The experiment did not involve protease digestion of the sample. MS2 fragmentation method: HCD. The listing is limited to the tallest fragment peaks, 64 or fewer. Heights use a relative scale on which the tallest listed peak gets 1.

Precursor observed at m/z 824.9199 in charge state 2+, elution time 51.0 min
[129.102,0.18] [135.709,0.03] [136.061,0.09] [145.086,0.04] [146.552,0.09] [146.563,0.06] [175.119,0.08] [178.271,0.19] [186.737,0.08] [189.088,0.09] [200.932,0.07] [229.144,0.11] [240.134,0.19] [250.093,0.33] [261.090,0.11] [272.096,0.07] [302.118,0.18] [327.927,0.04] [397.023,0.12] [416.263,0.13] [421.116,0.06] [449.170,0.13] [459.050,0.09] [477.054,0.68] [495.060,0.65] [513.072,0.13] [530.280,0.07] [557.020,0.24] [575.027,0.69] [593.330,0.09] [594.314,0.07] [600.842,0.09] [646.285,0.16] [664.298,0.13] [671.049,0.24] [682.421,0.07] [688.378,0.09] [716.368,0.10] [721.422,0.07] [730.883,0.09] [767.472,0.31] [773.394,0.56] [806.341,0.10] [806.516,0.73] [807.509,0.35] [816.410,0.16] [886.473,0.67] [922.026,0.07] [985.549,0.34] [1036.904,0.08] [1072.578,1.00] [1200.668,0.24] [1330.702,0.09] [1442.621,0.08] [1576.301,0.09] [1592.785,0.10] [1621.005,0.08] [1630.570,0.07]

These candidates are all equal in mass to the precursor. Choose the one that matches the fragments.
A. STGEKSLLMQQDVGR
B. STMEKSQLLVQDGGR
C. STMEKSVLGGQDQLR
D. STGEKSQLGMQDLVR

The answer is C. Count the b and y ions that match: 4 for A, 9 for B, 13 for C and 4 for D.

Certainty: very strong
Marked peaks:
175.119  y1
416.263  y3
716.368  y6
773.394  y7
886.473  y8
985.549  y9
1072.578  y10
1200.668  y11
600.842  y11(2+)
730.883  y13(2+)
189.088  b2
449.170  b4
664.298  b6
302.118  b3-H2O
646.285  b6-H2O
816.410  p-NH3(2+)